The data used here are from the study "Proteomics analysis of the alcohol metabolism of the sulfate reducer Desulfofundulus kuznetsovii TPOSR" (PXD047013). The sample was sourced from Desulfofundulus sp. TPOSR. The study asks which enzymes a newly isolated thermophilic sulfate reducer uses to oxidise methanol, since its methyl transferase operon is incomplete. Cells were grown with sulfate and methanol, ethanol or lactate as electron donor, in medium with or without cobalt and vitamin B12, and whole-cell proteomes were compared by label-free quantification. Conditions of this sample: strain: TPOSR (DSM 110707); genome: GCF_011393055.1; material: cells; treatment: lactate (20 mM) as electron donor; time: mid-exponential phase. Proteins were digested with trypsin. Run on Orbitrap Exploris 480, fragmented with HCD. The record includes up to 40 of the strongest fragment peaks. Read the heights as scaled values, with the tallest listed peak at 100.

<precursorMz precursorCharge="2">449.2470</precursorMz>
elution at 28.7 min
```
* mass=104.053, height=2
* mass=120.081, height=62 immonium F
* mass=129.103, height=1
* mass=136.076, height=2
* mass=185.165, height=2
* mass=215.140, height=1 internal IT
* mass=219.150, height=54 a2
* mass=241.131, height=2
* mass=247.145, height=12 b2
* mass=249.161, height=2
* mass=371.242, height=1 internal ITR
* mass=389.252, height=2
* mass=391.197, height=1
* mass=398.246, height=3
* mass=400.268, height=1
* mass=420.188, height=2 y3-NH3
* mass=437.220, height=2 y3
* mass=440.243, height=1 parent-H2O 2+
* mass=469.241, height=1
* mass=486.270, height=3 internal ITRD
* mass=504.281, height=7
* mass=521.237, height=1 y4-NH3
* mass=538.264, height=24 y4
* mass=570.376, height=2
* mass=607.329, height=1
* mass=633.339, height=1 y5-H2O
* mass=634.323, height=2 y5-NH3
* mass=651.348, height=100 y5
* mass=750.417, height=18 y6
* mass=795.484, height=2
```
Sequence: FVITRDF - high
Modified residues: none; Elemental formula: C43H64N10O11; Theoretical neutral mass: 896.4756 Da; Precursor mass error: +4.3 ppm; Intensity explained: 90%; Backbone bonds with an ion: 4 of 6; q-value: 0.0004; Measured neutral mass: 896.479 Da; Stretches of unproven order: R5-F7